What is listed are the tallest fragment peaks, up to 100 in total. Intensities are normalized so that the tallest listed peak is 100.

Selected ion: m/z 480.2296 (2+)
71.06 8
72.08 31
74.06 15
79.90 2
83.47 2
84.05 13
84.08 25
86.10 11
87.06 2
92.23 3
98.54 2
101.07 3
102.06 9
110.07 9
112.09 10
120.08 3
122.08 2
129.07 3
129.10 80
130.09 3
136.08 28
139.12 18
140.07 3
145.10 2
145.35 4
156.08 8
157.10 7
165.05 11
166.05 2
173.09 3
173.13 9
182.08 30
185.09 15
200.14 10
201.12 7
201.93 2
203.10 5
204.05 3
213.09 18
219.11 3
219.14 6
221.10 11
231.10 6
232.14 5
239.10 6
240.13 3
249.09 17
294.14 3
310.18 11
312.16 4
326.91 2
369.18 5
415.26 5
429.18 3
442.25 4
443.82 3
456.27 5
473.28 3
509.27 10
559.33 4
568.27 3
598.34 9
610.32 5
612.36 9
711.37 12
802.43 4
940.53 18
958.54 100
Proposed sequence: M(ox)TTTGAAKY
Assignment confidence: high
Other possibilities: none
Error: +1.7 ppm | Matched intensity: 26% | Cleavages seen: 5 of 8 | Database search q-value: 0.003 | Protein match: NFX1-type zinc finger-containing protein 1 (ZNFX1, Q9P2E3) | Location: 983-991 | Species: Homo sapiens | Residues the ladder does not order: M1-T2, G5-A7
Fragment assignments: y1 at 182.08 | y2 at 310.18 | y5 at 509.27 | y6 at 610.32 | y7 at 711.37 | b2 at 249.09 | b2-64 at 185.09 | a2 at 221.10 | imm(T) at 74.06 | imm(K-17) at 84.08 | imm(Y) at 136.08

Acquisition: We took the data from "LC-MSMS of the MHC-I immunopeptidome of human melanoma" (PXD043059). Biological source: Homo sapiens. Sample details: extract: MHC class I immunoprecipitated peptides. The analysis was done without digesting the sample with a protease. The data come from orbitrap.